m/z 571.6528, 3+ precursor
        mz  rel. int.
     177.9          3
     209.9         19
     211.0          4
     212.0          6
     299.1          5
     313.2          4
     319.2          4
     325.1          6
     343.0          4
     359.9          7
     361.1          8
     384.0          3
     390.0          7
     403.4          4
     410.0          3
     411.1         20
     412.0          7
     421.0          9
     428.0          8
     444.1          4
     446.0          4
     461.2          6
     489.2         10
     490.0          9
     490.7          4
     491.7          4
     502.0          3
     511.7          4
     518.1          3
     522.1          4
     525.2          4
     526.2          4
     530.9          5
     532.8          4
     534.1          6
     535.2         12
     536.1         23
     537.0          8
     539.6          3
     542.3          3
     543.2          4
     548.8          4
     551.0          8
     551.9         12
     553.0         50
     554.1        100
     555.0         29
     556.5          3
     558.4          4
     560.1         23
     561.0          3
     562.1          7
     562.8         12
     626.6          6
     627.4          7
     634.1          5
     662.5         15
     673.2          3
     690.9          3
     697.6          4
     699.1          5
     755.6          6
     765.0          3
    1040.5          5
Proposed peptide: NAIELGLLDTLVAADGK, probability 99%
PTMs: none; Calculated mass: 1711.9356 Da; Precursor error: +0.6 ppm; Intensity explained: 19%; Cleavages seen: 6 of 16; Measured neutral mass: 1711.937 Da; Residues whose order the peaks leave open: N1-I3, L5-G6, L7-T10, V12-A13, A14-K17
Assignments: 390.0 [y4], 560.1 [y6], 673.2 [y7], 558.4 [y11^2], 299.1 [b3], 428.0 [b4], 1040.5 [b10], 662.5 [b13^2], 444.1 [y5-NH3], 543.2 [y6-NH3], 411.1 [b4-NH3], 412.0 [b4-NH3 M+1], 561.0 [y6 M+1]

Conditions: Peptides were produced with trypsin as the protease. Fragmentation | CID. The fragment scans are low resolution (about ±0.5 m/z).